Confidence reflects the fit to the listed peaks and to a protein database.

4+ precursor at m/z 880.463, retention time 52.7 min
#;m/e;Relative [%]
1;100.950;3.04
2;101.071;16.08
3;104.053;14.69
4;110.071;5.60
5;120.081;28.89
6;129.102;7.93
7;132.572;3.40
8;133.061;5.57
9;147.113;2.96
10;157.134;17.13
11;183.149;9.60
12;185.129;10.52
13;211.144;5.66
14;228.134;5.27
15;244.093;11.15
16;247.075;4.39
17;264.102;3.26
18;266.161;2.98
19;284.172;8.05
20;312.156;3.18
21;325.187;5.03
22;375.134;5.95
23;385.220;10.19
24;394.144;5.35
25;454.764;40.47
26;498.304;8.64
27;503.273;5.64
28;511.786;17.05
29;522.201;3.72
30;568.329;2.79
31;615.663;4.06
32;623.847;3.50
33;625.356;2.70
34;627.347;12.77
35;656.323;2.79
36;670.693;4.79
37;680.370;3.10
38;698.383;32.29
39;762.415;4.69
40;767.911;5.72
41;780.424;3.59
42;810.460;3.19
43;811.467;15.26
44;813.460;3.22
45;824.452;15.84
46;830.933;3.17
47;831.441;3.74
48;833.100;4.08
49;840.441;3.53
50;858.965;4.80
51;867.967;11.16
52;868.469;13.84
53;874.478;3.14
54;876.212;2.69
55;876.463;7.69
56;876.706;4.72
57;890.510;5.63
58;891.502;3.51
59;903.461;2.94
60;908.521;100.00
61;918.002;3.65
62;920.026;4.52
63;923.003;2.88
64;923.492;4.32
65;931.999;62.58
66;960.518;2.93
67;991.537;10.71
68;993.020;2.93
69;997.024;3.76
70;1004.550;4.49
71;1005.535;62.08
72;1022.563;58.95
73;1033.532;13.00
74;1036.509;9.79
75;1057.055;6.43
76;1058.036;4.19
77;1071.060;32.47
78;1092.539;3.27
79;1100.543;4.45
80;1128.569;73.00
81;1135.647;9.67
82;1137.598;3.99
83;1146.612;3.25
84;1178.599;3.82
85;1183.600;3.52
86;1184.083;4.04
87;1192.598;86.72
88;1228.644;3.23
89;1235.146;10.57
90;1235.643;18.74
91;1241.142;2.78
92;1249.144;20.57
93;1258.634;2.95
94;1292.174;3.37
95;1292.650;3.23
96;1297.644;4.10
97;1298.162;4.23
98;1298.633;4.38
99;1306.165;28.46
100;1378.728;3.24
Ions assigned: y1 +K = 147.113, y2 +H = 284.172, y3 +T = 385.220, y4 +L = 498.304, y5 +E = 627.347, y6 +A = 698.383, y7 +L = 811.467, y8 +P = 908.521, y8²⁺ = 454.764, y9 +N = 1022.563, y9²⁺ = 511.786, y10 +I = 1135.647, y10²⁺ = 568.329, y12 +DQ = 1378.728, y17²⁺ = 993.020, y20²⁺ +RSQ = 1178.599, b2 +AL = 185.129, b14²⁺ = 767.911, b15²⁺ +L = 824.452, b16²⁺ +S = 867.967, b17²⁺ +Q = 931.999, b18²⁺ +F = 1005.535, b18³⁺ = 670.693, b19²⁺ +M = 1071.060, b20²⁺ +D = 1128.569, b21²⁺ +Q = 1192.598, b22²⁺ +I = 1249.144, b22³⁺ = 833.100, b23²⁺ +N = 1306.165, b24³⁺ +P = 903.461, y1-H2O = 129.102, y2-H2O = 266.161, y6-H2O = 680.370, y8-H2O = 890.510, y8-NH3 = 891.502, y9-H2O = 1004.550, y9-NH3²⁺ = 503.273, y11-NH3²⁺ = 623.847, b4-H2O = 325.187, b16-H2O²⁺ = 858.965, b17-H2O²⁺ = 923.003, b17-NH3²⁺ = 923.492, b18-NH3²⁺ = 997.024, b21-H2O²⁺ = 1183.600, b21-NH3²⁺ = 1184.083, b23-NH3²⁺ = 1297.644, a2 = 157.134, p-NH3⁴⁺ = 876.212, int PL-CO = 183.149, int PL = 211.144, int IN = 228.134, int DQ = 244.093, int MD = 247.075, int MDQ = 375.134, int FMD = 394.144, int QFMD = 522.201, int PLAELT = 625.356, Q immonium = 101.071, M immonium = 104.053, H immonium = 110.071, F immonium = 120.081, b16²⁺ M+1 = 868.469, p-NH3⁴⁺ M+1 = 876.463, p-NH3⁴⁺ M+2 = 876.706
Hits:
  ALSAVVRDFFGRSQLSQFMDQINPLAELTHK: high
Elemental formula: C157H248N44O46S | Calculated monoisotopic mass: 3517.8140 Da | Explained intensity: 85% | Backbone bonds with an ion: 19 of 30 | Source protein: DNA-directed RNA polymerase subunit beta (rpoB, B2UQY2) | Location: 431-461 | Species: Akkermansia muciniphila | Observed mass: 3517.823 Da

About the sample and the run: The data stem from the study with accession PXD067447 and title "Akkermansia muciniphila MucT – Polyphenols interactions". The specimen is from Akkermansia muciniphila ATCC BAA-835. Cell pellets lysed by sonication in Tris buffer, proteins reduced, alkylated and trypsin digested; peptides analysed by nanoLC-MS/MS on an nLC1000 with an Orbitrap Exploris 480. The sample: strain: MucT (ATCC BAA-835); material: cells; medium: basal medium; treatment: vehicle control; time: 21 h. Digested with trypsin. How were the spectra acquired? On Orbitrap Exploris 480, using HCD.